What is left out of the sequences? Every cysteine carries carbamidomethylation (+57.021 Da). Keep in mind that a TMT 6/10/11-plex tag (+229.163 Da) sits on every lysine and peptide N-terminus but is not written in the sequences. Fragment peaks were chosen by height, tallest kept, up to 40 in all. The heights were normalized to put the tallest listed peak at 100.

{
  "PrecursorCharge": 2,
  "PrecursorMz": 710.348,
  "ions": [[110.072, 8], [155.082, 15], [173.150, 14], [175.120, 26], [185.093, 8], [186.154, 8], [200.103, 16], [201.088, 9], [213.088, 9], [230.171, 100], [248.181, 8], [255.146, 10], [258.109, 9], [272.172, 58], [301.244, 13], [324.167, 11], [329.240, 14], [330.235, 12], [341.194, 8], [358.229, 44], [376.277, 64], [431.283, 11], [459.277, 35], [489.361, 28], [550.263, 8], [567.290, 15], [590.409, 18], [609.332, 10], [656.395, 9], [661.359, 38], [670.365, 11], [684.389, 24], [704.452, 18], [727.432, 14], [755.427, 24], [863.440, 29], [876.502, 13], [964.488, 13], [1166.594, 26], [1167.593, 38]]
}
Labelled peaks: 230.171 = tag ion, 272.172 = y2, 358.229 = b1, 661.359 = parent-H3PO4++, 459.277 = b2, 863.440 = y8-H3PO4, 175.120 = y1, 684.389 = b4, 755.427 = b5, 200.103 = internal-QA, 567.290 = y5-H3PO4, 727.432 = a5, 964.488 = b7-NH3, 330.235 = a1, 431.283 = a2, 255.146 = y2-NH3, 656.395 = a4, 341.194 = y3-H3PO4
Candidates:
* QTPQAPQ(+0.98)S(+79.97)PR, 0.99
Calculated monoisotopic mass: 1418.6758 Da | Bond coverage: 6 of 9 | Protein: Nucleoprotein TPR (Tpr, F6ZDS4) | Measured neutral mass: 1418.681 Da | Order not shown by the fragments: P3-Q4, P6-S8

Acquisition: The sample was obtained from Mus musculus. Islet proteins digested, TMT labeled, sequential TiO2 enrichment of phosphopeptides and formerly sialylated N-linked glycopeptides; LC-MS/MS on Orbitrap Fusion Lumos and Q Exactive HF. Experimental condition: strain: C57BL/6J; material: pancreatic islets.